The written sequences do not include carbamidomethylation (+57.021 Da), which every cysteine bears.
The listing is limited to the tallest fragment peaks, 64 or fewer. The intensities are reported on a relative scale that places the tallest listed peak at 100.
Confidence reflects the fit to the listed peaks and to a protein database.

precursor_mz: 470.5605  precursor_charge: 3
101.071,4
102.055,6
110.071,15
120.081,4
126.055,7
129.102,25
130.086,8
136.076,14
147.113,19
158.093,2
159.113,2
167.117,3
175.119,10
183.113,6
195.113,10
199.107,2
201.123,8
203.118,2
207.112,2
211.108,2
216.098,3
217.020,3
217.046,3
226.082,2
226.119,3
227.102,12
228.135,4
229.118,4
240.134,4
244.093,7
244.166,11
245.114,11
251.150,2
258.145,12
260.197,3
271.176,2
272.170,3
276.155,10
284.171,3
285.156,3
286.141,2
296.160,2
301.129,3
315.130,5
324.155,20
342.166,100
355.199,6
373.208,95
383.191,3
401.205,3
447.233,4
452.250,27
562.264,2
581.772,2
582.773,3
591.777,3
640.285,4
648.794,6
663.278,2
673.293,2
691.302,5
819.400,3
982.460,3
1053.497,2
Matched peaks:
147.11,y1
284.17,y2
447.23,y3
562.26,y4
691.30,y5
819.40,y6
982.46,y7
1053.50,y8
591.78,y9 2+
648.79,y10 2+
228.14,b2
129.10,y1-H2O
130.09,y1-NH3
673.29,y5-H2O
582.77,y9-H2O 2+
640.29,y10-NH3 2+
211.11,b2-NH3
102.06,imm E
110.07,imm H
136.08,imm Y
Candidate: INEAYKEDYHK
Chance of being right: 99%
Formula: C63H92N16O21
Residues the ladder does not order: none

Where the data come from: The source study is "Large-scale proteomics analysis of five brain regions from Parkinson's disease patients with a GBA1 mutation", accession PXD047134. Source organism: Homo sapiens. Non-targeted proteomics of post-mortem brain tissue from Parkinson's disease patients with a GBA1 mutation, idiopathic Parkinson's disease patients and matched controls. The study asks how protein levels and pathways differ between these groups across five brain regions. Conditions of this sample: material: brain tissue; clinical group: idiopathic Parkinson's disease. Peptides were generated by digestion with trypsin. Acquisition: HCD on Q Exactive HF.